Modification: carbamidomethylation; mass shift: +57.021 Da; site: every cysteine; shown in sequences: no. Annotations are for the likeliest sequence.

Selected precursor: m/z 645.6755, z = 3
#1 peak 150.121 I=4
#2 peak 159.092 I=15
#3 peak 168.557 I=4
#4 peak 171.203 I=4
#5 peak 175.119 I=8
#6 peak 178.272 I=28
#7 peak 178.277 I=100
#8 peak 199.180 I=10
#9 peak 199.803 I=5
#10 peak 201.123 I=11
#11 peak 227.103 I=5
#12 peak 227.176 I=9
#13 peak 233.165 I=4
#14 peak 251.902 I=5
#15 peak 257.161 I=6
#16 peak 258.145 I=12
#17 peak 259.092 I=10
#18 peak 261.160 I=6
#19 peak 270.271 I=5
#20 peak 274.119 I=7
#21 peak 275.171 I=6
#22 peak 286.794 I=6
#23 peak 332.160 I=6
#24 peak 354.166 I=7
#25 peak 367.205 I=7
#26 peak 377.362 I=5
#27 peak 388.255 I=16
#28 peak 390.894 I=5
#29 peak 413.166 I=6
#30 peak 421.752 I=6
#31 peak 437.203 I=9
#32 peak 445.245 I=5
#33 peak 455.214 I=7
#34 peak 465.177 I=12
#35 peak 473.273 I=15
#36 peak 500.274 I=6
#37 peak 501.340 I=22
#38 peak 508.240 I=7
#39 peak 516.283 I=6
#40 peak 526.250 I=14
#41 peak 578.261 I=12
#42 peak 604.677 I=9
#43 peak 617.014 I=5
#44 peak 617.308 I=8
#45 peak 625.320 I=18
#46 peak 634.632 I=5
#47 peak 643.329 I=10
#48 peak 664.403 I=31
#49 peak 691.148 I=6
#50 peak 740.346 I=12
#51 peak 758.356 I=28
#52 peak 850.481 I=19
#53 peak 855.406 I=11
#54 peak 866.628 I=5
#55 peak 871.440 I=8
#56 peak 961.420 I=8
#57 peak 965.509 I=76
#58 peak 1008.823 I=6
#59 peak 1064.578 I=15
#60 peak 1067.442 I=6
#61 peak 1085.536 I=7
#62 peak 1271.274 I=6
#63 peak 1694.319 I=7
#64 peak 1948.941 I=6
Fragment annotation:
965.509	y7+
664.403	y5+
758.356	b7+
501.340	y4+
850.481	y6+
625.320	b6-H2O+
388.255	y3+
159.092	immonium W
1064.578	y8+
526.250	b5-H2O+
258.145	y2-NH3+
740.346	b7-H2O+
578.261	int DWYL
465.177	int DWY
259.092	b2+
199.180	int LL-CO
643.329	b6+
227.176	int LL
871.440	b8+
455.214	b4-H2O+
1085.536	b10+
354.166	b3-H2O+
257.161	y2-H2O+
275.171	y2+
Peptide call: EELTAVDIVDWYLLQK (confidence 0.99)
Modifications: none
Calculated monoisotopic mass: 1934.0037 Da
Source protein: DNA replication licensing factor MCM6 (MCM6, P53091)
Measured neutral mass: 1934.005 Da
Residues the ladder does not order: L3-V6, Q15-K16

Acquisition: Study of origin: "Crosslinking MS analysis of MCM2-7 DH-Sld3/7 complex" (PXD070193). The biological material was derived from Saccharomyces cerevisiae. Sample details: run type: fraction series; material: purified MCM2-7 double hexamer-Sld3/Sld7 protein complex; treatment: BS3 crosslinking; dose: 5 mM BS3; extract: tryptic peptides, size exclusion enriched crosslinked peptides; fraction: SEC fraction 8. Enzymatic digestion was performed using trypsin. Measured on Orbitrap Fusion Lumos.